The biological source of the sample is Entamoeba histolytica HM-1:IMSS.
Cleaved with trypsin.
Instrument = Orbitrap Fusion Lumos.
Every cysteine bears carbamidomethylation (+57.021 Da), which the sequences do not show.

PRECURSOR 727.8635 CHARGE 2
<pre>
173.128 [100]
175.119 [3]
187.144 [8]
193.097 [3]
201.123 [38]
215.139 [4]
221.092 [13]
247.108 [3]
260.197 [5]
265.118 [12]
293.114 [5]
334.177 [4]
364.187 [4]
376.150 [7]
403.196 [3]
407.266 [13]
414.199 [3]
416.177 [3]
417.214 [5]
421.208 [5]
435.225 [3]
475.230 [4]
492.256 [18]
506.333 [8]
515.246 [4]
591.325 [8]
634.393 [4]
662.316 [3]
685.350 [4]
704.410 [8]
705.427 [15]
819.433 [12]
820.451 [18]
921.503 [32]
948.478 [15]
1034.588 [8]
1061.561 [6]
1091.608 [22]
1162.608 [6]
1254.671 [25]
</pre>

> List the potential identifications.
EYTLEDIVPGYR
Est. probability: 0.99

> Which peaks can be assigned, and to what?
492.256 (y4), 948.478 (y8), 819.433 (y7), 265.118 (a2), 591.325 (y5), 704.410 (y6), 376.150 (b3-H2O), 1061.561 (y9), 1162.608 (y10), 293.114 (b2), 417.214 (VPGY internal), 475.230 (y4-NH3), 175.119 (y1)
Probable second peptide in the scan: TVYGLTDAQVFLK (2+, m/z 727.90): 201.123 (b2), 260.197 (y2), 364.187 (b3), 407.266 (y3), 421.208 (b4), 506.333 (y4), 634.393 (y5), 705.427 (y6), 820.451 (y7), 921.503 (y8), 1034.588 (y9), 1091.608 (y10), 1254.671 (y11)